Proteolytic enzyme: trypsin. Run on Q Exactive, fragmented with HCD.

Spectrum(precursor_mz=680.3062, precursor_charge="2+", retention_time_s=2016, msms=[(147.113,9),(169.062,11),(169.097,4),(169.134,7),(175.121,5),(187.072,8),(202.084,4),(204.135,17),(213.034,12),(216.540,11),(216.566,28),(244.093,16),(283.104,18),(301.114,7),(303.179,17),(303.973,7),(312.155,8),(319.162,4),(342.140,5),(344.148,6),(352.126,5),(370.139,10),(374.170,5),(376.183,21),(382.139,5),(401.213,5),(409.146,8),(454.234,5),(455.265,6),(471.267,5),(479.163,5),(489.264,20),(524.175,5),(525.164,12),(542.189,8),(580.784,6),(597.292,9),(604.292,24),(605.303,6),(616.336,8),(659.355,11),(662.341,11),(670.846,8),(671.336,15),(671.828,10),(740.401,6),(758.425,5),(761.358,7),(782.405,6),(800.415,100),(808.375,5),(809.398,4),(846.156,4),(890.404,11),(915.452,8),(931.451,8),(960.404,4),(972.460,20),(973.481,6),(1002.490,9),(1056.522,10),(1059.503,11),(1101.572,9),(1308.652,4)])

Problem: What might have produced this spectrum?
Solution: EGNSGDPVDLGDGK
Probability correct: 0.99
Other candidates: none close

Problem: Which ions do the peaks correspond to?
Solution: 800.415 = y8+ | 604.292 = y6+ | 376.183 = y4+ | 489.264 = y5+ | 972.460 = y10+ | 283.104 = b3-H2O+ | 204.135 = y2+ | 1059.503 = y11+ | 169.062 = b2-H2O+ | 370.139 = b4-H2O+ | 147.113 = y1+ | 597.292 = internal PVDLGD | 187.072 = b2+ | 915.452 = y9+ | 542.189 = b6-H2O+ | 312.155 = internal DPV | 301.114 = b3+ | 782.405 = y8-H2O+ | 319.162 = y3+ | 202.084 = internal NS

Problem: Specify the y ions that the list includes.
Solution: y1, y2, y3, y4, y5, y6, y8, y9, y10 and y11.

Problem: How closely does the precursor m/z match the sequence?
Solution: m/z (calc) = 680.3048; error = +2.1 ppm.

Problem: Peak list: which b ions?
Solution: b2 and b3.